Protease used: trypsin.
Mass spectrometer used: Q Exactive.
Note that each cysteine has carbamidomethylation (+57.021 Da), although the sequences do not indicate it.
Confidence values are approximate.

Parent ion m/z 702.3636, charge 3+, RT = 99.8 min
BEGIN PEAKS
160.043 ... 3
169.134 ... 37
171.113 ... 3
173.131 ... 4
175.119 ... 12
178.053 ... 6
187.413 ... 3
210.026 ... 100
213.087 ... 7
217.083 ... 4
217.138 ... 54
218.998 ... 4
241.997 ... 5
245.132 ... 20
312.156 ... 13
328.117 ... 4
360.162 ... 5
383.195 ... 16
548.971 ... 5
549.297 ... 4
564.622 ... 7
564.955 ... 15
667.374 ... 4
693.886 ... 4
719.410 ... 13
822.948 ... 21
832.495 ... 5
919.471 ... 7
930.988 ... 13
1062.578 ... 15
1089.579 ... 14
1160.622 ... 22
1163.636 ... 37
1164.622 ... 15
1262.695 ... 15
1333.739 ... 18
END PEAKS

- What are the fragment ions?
  - 175.119: y1
- 719.410: y6
- 832.495: y7
- 1062.578: y9
- 1163.636: y10
- 1262.695: y11
- 1333.739: y12
- 667.374: y12(2+)
- 822.948: y15(2+)
- 930.988: y17(2+)
- 245.132: b2
- 360.162: b3
- 217.138: a2
- 171.113: internal-VA
- 213.087: internal-PD
- 217.083: internal-DT
- 312.156: internal-PDV
- 383.195: internal-PDVA

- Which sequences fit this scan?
  LMDTPDVAVTTELSDTKIR (99%)

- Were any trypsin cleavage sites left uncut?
  Yes: after K17 (1 in all).